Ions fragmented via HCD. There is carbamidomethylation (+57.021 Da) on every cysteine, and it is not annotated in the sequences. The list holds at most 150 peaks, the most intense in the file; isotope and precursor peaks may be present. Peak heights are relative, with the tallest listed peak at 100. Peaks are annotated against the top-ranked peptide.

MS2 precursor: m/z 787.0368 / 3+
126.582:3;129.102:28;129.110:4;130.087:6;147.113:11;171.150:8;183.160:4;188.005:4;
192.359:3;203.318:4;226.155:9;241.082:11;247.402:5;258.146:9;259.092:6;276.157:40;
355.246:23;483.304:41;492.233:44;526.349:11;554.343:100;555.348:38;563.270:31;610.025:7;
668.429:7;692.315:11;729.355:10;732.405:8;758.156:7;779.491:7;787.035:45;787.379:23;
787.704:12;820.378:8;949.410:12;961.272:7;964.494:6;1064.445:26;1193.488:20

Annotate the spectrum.
147.113 y1, 276.157 y2, 492.233 y4, 563.270 y5, 692.315 y6, 820.378 y7, 949.410 y8, 1064.445 y9, 1193.488 y10, 355.246 b3, 483.304 b4, 554.343 b5, 779.491 b7, 129.102 y1-H2O, 130.087 y1-NH3, 258.146 y2-H2O, 526.349 a5, 787.035 precursor+++, 226.155 int(PK), 241.082 int(EE-H2O), 259.092 int(EE), 555.348 b5 isotope

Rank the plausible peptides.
{"RVVQAPKEEEEDEQEASEEK": "confident, 99%"}

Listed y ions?
y1, y2, y4, y5, y6, y7, y8, y9 and y10.

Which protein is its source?
Protein Z-dependent protease inhibitor (SERPINA10, Q9UK55), residues 40 to 59.